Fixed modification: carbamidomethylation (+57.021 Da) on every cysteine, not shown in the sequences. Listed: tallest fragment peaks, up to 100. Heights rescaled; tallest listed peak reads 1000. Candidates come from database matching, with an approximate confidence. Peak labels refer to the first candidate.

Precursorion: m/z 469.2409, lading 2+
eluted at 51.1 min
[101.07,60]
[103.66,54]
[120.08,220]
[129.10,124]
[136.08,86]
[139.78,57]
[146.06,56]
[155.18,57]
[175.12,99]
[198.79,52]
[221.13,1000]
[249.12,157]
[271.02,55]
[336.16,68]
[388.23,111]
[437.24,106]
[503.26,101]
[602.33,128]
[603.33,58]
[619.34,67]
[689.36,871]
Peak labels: 175.12 (y1), 388.23 (y3), 503.26 (y4), 602.33 (y5), 689.36 (y6), 249.12 (b2), 336.16 (b3), 221.13 (a2), 120.08 (imm. F)
Sequence: TFSVDNVR
Reliability: 99%
Chemical formula: C40H64N12O14; Precursor mass error: +0.8 ppm; Matched intensity: 77%; Neutral mass: 936.467 Da

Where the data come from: Organisms in this study: Ramazzottius varieornatus and Hypsibius exemplaris. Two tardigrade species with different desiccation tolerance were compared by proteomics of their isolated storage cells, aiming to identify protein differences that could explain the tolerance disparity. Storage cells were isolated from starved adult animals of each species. Protease used: trypsin. Acquired on Orbitrap Exploris 480 with HCD.